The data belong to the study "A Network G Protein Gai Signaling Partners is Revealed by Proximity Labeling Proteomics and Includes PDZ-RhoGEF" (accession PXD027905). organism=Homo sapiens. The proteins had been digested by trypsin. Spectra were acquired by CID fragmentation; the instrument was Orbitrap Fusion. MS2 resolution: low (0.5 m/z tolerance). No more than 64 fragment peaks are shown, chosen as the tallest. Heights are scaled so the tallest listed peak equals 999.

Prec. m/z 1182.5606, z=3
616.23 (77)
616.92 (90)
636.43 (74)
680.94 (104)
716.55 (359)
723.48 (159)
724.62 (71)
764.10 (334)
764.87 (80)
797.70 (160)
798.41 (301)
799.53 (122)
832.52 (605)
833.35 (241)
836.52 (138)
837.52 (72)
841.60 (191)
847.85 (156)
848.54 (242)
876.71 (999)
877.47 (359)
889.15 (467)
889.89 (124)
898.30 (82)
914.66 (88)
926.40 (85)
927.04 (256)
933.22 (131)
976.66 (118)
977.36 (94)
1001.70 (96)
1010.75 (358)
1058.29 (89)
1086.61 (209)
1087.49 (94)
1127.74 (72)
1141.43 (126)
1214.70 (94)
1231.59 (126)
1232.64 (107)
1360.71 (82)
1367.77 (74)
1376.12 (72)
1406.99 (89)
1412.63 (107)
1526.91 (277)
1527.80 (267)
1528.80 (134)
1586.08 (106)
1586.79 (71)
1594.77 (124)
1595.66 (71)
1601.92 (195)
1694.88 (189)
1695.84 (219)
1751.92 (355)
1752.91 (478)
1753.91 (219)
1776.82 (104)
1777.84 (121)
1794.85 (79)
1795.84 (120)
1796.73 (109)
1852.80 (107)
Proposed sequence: (tmt)-N(deam)SMHVDMADEAYSIGPAPSQQSYLSMEK(tmt)
Match probability: 55%
Measured neutral mass: 3544.660 Da
Interpreted peaks:
* 616.23 = b9++
* 636.43 = y3
* 680.94 = b10++
* 716.55 = b11++
* 723.48 = y4
* 724.62 = y4 iso1
* 764.10 = y11++
* 836.52 = y5
* 837.52 = y5 iso1
* 841.60 = b13++
* 876.71 = y14++
* 889.15 = b14-H2O++
* 898.30 = b14++
* 926.40 = b15++
* 933.22 = y15++
* 976.66 = y16++
* 1001.70 = b17-H2O++
* 1010.75 = b17++
* 1058.29 = y17++
* 1086.61 = y7
* 1087.49 = y7 iso1
* 1214.70 = y8
* 1231.59 = b9
* 1232.64 = b9 iso1
* 1360.71 = b10
* 1412.63 = b24++ or y10-NH3
* 1526.91 = y11
* 1527.80 = y11 iso1
* 1586.08 = b27++
* 1594.77 = b12
* 1595.66 = b12 iso1
* 1694.88 = y13
* 1695.84 = y13 iso1
* 1751.92 = y14
* 1752.91 = y14 iso1
* 1776.82 = b14-H2O
* 1777.84 = b14-H2O iso1
* 1794.85 = b14